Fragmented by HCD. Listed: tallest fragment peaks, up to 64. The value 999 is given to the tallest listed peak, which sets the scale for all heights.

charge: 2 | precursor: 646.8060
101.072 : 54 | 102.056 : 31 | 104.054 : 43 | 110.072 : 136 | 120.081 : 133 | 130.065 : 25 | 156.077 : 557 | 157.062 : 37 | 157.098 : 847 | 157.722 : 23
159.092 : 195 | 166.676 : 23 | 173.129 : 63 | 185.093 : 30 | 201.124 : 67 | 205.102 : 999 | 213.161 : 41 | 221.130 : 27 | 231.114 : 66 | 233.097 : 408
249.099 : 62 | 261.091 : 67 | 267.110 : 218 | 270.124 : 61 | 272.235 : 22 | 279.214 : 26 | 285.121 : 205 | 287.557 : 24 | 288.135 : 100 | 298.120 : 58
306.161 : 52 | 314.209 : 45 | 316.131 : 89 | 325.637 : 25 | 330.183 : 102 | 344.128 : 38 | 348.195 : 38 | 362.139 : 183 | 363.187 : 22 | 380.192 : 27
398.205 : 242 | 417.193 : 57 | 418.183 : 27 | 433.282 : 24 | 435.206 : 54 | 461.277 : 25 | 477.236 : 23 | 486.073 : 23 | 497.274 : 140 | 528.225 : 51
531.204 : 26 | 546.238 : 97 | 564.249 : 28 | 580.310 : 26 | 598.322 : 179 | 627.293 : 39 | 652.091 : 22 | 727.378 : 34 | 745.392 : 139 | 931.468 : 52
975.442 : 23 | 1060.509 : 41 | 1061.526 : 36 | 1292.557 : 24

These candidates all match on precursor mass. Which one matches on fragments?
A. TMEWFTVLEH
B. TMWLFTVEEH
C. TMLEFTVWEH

A
b and y ions that find a matching peak: 10 for A, 4 for B and 4 for C.

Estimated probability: 0.99
Interpreted peaks:
  102.056 imm E
  104.054 imm M
  110.072 imm H
  120.081 imm F
  156.077 y1
  159.092 imm W
  173.129 internal-TV-CO
  201.124 internal-TV
  205.102 a2
  213.161 internal-VL
  233.097 b2
  261.091 internal-ME
  267.110 y2-H2O
  285.121 y2
  288.135 internal-EW-CO
  298.120 internal-EW-H2O
  314.209 internal-TVL
  316.131 internal-EW
  330.183 internal-FTV-H2O
  344.128 b3-H2O
  348.195 internal-FTV
  362.139 b3
  380.192 y3-H2O
  398.205 y3
  417.193 internal-WFT-H2O
  435.206 internal-WFT
  461.277 internal-FTVL
  497.274 y4
  564.249 internal-EWFT
  580.310 y5-H2O
  598.322 y5
  727.378 y6-H2O
  745.392 y6
  931.468 y7
  1060.509 y8